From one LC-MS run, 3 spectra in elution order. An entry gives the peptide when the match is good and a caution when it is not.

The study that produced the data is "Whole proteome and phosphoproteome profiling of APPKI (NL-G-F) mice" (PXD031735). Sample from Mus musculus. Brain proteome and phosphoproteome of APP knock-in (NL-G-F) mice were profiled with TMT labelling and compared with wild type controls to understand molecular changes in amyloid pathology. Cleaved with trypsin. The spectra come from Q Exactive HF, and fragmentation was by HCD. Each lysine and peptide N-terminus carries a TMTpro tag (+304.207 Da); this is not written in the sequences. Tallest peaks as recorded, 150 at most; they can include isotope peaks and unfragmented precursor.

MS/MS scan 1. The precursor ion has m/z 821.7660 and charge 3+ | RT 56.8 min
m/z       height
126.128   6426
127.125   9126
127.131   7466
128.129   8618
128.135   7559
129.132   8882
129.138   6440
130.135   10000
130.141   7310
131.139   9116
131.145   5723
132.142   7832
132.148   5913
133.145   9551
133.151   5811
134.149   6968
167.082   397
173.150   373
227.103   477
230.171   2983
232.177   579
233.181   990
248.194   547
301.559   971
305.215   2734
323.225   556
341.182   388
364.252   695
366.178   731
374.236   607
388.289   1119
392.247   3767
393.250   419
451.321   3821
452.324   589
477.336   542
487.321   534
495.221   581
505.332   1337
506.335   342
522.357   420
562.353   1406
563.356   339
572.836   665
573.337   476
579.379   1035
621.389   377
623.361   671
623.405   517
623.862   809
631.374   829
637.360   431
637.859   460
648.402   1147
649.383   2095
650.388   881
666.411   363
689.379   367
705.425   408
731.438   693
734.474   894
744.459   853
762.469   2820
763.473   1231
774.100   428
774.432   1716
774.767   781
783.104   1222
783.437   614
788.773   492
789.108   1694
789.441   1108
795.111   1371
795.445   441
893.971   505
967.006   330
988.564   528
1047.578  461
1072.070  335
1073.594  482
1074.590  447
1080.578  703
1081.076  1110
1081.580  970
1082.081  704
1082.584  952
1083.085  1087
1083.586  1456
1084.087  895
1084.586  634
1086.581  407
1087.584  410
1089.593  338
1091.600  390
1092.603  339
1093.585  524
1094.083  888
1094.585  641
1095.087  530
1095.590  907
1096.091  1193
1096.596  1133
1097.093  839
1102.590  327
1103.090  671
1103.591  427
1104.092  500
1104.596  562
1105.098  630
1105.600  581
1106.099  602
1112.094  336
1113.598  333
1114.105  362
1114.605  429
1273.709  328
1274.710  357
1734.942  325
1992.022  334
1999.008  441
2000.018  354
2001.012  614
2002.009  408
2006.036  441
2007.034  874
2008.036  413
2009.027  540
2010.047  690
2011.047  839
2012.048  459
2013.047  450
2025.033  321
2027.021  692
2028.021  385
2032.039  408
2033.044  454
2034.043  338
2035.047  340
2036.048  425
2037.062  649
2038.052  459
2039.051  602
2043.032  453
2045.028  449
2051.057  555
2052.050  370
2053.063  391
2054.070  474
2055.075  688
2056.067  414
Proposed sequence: SIGSLPEREPSAST[+79.9663]SQK picked at isotope +1
Probability correct: 40%
Runners-up: SIGSLPEREPSAS[+79.9663]TSQK picked at isotope +1 30%; SIGSLPEREPSASTS[+79.9663]QK picked at isotope +1 20%; SIGSLPEREPS[+79.9663]ASTSQK picked at isotope +1 10%
Precursor neutral mass: 2462.276 Da (M+1 peak)
Peaks accounted for (top candidate):
reporter 126.128
reporter 127.125
reporter 127.131
reporter 128.129
reporter 128.135
reporter 129.132
reporter 129.138
reporter 130.135
reporter 130.141
reporter 131.139
reporter 131.145
reporter 132.142
reporter 132.148
reporter 133.145
reporter 133.151
reporter 134.149
cleaved tag 305.215
a1 364.252
b1 392.247
b1 13C 393.250
y1 451.321
y1 13C 452.324
a2 477.336
b2-H2O 487.321
b2 505.332
b2 13C 506.335
b3 562.353
b3 13C 563.356
b8++ 572.836
b8++ 13C 573.337
y2 579.379
a4 621.389
b4-H2O 631.374
b9++ 637.360
b9++ 13C 637.859
y3-H2O 648.402
b4 649.383
b4 13C 650.388
y3 666.411
a5 734.474
b5-H2O 744.459
b5 762.469
b5 13C 763.473
precursor-H3PO4+++ 788.773
precursor-H3PO4+++ 13C 789.108
precursor-H3PO4+++ 13C2 789.441
b7 988.564
y8-H3PO4 1091.600
y8-H3PO4 13C 1092.603
b9 1273.709
b9 13C 1274.710

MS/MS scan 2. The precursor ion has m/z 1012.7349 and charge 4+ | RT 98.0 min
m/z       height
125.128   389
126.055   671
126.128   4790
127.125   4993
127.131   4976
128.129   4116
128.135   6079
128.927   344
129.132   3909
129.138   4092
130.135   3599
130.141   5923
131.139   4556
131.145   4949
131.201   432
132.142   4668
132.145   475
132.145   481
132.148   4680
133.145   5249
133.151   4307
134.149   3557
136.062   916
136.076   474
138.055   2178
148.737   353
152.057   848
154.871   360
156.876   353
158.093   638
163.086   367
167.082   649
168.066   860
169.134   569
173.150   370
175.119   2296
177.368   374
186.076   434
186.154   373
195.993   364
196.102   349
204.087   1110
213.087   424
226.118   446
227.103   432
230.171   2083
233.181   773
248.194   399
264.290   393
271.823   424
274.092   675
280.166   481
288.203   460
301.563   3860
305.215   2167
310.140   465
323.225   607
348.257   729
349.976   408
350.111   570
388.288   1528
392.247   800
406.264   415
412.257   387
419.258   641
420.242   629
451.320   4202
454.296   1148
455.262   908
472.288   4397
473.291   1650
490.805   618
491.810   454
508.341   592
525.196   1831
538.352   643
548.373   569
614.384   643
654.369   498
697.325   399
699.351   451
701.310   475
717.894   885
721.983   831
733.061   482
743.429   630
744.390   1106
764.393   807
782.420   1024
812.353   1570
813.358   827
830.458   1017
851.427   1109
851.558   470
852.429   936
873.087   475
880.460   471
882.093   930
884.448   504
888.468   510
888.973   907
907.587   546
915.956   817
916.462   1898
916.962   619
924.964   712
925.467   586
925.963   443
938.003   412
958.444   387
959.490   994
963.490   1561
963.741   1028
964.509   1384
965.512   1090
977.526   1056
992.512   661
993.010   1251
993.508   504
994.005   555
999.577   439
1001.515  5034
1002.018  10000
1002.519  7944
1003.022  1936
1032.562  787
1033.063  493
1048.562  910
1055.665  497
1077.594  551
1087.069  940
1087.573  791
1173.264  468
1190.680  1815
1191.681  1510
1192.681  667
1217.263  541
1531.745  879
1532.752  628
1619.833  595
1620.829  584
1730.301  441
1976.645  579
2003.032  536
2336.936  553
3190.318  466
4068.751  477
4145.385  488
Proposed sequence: NKEQS[+79.9663]EQET[+79.9663]SDPERGQEDLILSYEPVTR picked at isotope +2
Probability correct: 50%
Runners-up: NKEQS[+79.9663]EQETS[+79.9663]DPERGQEDLILSYEPVTR picked at isotope +2 45%
Precursor neutral mass: 4046.910 Da (M+2 peak)
Peaks accounted for (top candidate):
reporter 126.128
reporter 127.125
reporter 127.131
reporter 128.129
reporter 128.135
reporter 129.132
reporter 129.138
reporter 130.135
reporter 130.141
reporter 131.139
reporter 131.145
reporter 132.142
reporter 132.145
reporter 132.145
reporter 132.148
reporter 133.145
reporter 133.151
reporter 134.149
immonium Y 136.076
y1-NH3 158.093
y1 175.119
cleaved tag 305.215
b1 419.258
y4-NH3 455.262
y4 472.288
y4 13C 473.291
b3++ 490.805
int PERGQE 697.325
b7-H3PO4++ 717.894
y6 764.393
b8-H3PO4++ 782.420
y7 851.427
b2 851.558
y7 13C 852.429
y15++ 888.468
y15++ 13C 888.973
y8 964.509
y8 13C 965.512
y17-H2O++ 992.512
y17-NH3++ 993.010
y17-NH3++ 13C 993.508
y17-NH3++ 13C2 994.005
y17++ 1001.515
y17++ 13C 1002.018
y17++ 13C2 1002.519
y17++ 13C3 1003.022
y9 1077.594
y10 1190.680
y10 13C 1191.681
y10 13C2 1192.681
y14 1619.833
y14 13C 1620.829

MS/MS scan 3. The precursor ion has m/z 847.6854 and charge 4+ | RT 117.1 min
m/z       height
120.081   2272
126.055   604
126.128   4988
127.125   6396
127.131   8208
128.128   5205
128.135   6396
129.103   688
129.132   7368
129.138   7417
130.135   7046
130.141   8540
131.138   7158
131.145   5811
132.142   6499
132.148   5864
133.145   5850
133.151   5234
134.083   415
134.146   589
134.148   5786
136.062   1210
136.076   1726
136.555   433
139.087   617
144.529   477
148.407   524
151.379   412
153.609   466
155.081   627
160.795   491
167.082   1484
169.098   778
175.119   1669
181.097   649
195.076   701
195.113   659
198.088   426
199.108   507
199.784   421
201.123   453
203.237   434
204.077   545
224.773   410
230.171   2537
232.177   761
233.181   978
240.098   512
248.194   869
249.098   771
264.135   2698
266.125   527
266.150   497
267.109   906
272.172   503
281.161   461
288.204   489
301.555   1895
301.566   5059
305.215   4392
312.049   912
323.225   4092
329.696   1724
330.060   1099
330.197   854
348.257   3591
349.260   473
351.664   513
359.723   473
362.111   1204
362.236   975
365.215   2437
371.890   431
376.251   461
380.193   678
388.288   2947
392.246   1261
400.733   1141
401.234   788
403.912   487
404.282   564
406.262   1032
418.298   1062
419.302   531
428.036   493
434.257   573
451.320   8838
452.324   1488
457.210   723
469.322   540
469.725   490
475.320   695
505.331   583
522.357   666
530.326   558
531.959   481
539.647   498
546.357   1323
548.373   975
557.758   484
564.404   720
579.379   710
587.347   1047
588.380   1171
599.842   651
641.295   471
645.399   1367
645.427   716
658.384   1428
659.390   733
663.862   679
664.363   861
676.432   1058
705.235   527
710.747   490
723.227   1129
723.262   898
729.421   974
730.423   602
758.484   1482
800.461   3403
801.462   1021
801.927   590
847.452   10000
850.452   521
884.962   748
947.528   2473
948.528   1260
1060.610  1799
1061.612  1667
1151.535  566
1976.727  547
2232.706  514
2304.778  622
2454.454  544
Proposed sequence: GPAGAAAFLHEPPS[+79.9663]PPPSFDHYLGHK picked at isotope +2
Probability correct: 55%
Runners-up: GPAGAAAFLHEPPSPPPSFDHY[+79.9663]LGHK picked at isotope +2 25%; GPAGAAAFLHEPPSPPPS[+79.9663]FDHYLGHK picked at isotope +2 20%
Precursor neutral mass: 3386.712 Da (M+2 peak)
Peaks accounted for (top candidate):
immonium F 120.081
reporter 126.128
reporter 127.125
reporter 127.131
reporter 128.128
reporter 128.135
reporter 129.132
reporter 129.138
reporter 130.135
reporter 130.141
reporter 131.138
reporter 131.145
reporter 132.142
reporter 132.148
reporter 133.145
reporter 133.151
reporter 134.146
reporter 134.148
immonium Y 136.076
cleaved tag 305.215
int PPS[+79.9663] 362.111
b1 362.236
int LHE 380.193
y1 451.320
y1 13C 452.324
b3 530.326
b4 587.347
y2 588.380
int PPPSFD 641.295
y3 645.399
b5 658.384
b5 13C 659.390
b11++ 663.862
b11++ 13C 664.363
b6 729.421
b6 13C 730.423
y4 758.484
b7 800.461
b7 13C 801.462
b8 947.528
b8 13C 948.528
b9 1060.610
b9 13C 1061.612